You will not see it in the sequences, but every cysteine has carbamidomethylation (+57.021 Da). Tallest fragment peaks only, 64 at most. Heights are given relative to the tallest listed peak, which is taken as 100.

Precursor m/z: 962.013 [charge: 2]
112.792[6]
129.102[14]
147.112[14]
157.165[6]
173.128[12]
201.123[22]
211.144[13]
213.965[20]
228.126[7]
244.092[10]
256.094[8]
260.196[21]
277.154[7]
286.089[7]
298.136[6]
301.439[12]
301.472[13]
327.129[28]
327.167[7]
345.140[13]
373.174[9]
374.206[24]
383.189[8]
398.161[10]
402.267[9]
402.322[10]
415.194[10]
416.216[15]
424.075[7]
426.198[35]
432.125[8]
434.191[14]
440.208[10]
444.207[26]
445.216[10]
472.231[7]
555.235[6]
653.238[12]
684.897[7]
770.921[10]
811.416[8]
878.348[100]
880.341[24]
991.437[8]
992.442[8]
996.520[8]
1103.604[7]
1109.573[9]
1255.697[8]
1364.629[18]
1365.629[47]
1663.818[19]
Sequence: [-17.0265]-QATVGDINTERPGILDLK (confidence 0.90)
Formula: C83H139N23O29
Intensity explained: 15%
Cleavages seen: 6 of 17
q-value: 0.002
Protein's organism: Sus scrofa
Measured neutral mass: 1922.011 Da
Residues the ladder does not order: Q1-V4, N8-D16
Fragment annotation: 260.196 y(2); 1663.818 b(16); 129.102 y(1)-H2O; 147.112 y(1); 440.208 b(5); 770.921 y(14)^2; 1255.697 y(11); 383.189 b(4); 684.897 y(12)^2; 555.235 b(6)
Probable second peptide in the scan: AGDTVIPLYIPQCGECK [z=2] - 244.092 b(3); 345.140 b(4); 444.207 b(5); 653.238 y(5); 878.348 y(7); 1364.629 y(11)

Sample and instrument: The material is from Sus scrofa domesticus. The digest was prepared with trypsin. For these measurements the instrument was Q Exactive HF and fragmentation was done by HCD.